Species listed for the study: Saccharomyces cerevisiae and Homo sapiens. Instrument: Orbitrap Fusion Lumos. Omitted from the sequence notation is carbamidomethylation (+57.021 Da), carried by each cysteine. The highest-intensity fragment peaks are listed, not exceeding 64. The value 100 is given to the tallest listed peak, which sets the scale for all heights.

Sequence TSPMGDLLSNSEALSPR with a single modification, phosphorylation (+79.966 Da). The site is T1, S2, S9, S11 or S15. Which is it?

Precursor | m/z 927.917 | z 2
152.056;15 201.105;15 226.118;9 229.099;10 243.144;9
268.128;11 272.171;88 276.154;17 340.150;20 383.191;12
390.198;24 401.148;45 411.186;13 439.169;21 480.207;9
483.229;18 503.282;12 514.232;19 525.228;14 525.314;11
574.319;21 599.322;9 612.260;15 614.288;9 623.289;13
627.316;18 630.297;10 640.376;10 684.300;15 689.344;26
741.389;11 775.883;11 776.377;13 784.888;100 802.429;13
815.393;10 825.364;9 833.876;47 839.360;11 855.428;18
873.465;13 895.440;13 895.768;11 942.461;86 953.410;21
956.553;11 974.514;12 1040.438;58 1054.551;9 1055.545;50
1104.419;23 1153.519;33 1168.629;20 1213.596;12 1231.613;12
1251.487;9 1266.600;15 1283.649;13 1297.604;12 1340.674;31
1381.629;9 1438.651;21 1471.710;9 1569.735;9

A modification at S15 accounts for y3 at 439.169 and y5 at 623.289, whereas one at S11 does not. Checked against y3 at 439.169, y5 at 623.289 and y8 at 953.410: S15 fits, no fit for S9. Compatible with y15++ at 833.876, y9 at 1040.438 and y10 at 1153.519: S15. Not compatible: S2. The peptide is TSPMGDLLSNSEALS(ph)PR, with the modification on S15.

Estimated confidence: confident, 99%
Identified fragments: PM-CO internal (201.11) | PM internal (229.10) | b3-H2O (268.13) | y2 (272.17) | PMGD internal (401.15) | y3 (439.17) | PMGDL internal (514.23) | y5-H3PO4 (525.31) | y5 (623.29) | PMGDLL internal (627.32) | b7-H2O (684.30) | y7-H3PO4 (741.39) | y15-H3PO4++ (784.89) | b8 (815.39) | y15-NH3++ (825.36) | y15++ (833.88) | y7 (839.36) | y8-H3PO4 (855.43) | y9-H3PO4 (942.46) | y8 (953.41) | y9 (1040.44) | y10-H3PO4 (1055.55) | y10 (1153.52) | y11-H3PO4 (1168.63) | y11 (1266.60) | y12-H3PO4 (1283.65) | y13-H3PO4 (1340.67) | y12 (1381.63) | y13 (1438.65) | y14-H3PO4 (1471.71)